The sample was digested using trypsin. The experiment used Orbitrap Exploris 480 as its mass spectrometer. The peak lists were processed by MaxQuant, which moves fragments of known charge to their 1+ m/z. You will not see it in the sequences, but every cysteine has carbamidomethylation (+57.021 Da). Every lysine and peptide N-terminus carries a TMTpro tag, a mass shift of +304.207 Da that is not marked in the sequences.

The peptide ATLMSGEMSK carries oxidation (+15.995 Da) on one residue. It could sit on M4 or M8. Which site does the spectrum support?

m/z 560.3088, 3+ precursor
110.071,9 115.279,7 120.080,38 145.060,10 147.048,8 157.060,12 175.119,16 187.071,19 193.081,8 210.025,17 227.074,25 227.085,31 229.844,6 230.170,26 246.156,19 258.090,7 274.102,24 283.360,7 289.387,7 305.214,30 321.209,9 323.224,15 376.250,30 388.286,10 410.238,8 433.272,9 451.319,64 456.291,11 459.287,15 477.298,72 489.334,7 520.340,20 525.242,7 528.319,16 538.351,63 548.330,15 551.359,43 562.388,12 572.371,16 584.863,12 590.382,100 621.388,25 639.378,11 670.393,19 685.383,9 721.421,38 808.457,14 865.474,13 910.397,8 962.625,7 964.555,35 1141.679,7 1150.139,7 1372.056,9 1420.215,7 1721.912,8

The ions b4 at 721.421, b5 at 808.457 and b6 at 865.474 fit M8 and not M4. The modification is assigned to M8: ATLMSGEM(+15.99)SK.

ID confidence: probable, 90%
Assignments: internal SG 145.060; internal GE 187.071; internal SGE 274.102; intact tag 305.214; b1 376.250; y1 451.319; b2-H2O 459.287; b2 477.298; y2-H2O 520.340; y2 538.351; a3 562.388; b3-H2O 572.371; b3 590.382; y3-CH4SO 621.388; y3 685.383; b4 721.421; b5 808.457; b6 865.474